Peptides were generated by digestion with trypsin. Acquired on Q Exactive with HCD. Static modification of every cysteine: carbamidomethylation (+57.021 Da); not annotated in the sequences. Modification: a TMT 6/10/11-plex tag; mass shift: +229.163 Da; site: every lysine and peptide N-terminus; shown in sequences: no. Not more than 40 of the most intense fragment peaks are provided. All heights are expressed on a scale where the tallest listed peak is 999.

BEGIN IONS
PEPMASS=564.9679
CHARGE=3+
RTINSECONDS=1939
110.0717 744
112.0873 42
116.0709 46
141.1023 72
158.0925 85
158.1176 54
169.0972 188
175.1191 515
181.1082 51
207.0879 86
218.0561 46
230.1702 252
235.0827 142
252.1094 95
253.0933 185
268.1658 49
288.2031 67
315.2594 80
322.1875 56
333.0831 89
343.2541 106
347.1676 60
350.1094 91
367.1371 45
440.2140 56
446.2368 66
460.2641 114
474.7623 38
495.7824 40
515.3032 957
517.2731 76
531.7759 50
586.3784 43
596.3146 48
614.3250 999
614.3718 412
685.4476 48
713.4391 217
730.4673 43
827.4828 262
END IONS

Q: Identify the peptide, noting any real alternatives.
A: IGDVVNHDPAVGDR - secure

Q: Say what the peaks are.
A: 614.3250 (y6) | 515.3032 (b3) | 110.0717 (immonium H) | 175.1191 (y1) | 614.3718 (b4) | 827.4828 (b6) | 230.1702 (intact tag) | 713.4391 (b5) | 169.0972 (internal PA) | 253.0933 (internal HD) | 343.2541 (b1) | 252.1094 (internal NH) | 158.0925 (y1-NH3) | 315.2594 (a1) | 517.2731 (y5) | 141.1023 (internal PA-CO) | 446.2368 (y4) | 347.1676 (y3) | 440.2140 (internal PAVGD) | 531.7759 (b8-NH3++) | 268.1658 (internal PAV) | 596.3146 (y6-H2O) | 685.4476 (a5) | 367.1371 (internal NHD) | 586.3784 (a4) | 112.0873 (immonium R-NH3)

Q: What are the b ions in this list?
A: b1, b3, b4, b5 and b6.